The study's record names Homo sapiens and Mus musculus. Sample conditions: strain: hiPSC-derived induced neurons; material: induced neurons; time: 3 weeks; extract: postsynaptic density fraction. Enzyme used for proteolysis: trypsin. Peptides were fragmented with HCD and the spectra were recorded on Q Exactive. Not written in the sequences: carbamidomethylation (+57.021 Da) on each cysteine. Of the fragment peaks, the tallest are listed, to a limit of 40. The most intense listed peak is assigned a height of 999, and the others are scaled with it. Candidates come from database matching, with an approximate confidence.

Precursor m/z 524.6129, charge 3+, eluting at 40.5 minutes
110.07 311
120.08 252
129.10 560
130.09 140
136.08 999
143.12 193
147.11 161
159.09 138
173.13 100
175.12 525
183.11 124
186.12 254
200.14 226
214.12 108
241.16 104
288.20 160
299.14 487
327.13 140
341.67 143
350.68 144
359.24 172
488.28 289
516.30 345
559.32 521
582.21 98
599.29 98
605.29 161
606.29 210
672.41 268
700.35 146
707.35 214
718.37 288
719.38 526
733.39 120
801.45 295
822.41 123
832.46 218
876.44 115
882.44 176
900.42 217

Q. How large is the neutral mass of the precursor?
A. 1570.817 Da; that is (m/z − 1.00728) times 3.

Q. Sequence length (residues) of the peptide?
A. Length: 14 residues.

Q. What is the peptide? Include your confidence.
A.
  TPRPM(ox)TAELAEALR [high, 99%]

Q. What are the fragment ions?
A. 175.12: y1; 288.20: y2; 341.67: b6-18^2; 350.68: b6^2; 359.24: y3; 488.28: y4; 559.32: y5; 599.29: b5; 672.41: y6; 700.35: b6; 801.45: y7; 900.42: b8

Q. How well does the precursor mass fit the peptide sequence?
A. The theoretical value, m/z 524.6119, yields a relative error of +2.0 ppm.

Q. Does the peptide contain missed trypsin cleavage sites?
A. It has none.

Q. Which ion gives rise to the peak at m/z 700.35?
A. m/z 700.35 is labelled b6, which refers to the first 6 residues (TPRPMT), charge 1+.